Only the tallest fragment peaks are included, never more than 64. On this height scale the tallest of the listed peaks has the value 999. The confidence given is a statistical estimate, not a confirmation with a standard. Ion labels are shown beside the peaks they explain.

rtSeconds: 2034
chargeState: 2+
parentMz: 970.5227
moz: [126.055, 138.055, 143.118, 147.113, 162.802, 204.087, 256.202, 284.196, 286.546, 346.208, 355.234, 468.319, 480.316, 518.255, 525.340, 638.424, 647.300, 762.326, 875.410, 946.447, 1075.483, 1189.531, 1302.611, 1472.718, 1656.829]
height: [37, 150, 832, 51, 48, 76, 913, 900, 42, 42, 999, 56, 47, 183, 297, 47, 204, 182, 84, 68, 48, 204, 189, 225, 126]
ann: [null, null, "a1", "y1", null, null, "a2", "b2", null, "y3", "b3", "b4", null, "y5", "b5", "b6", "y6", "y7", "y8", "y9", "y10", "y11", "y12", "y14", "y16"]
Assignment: [+57.0215]-ILAIGLINEALDEGDAQK
Estimated probability: 0.70
Neutral mass: 1939.031 Da

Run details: Organism of origin: Homo sapiens. Experimental condition: material: sputum. Protease for the digest: trypsin. Measured on Q Exactive HF.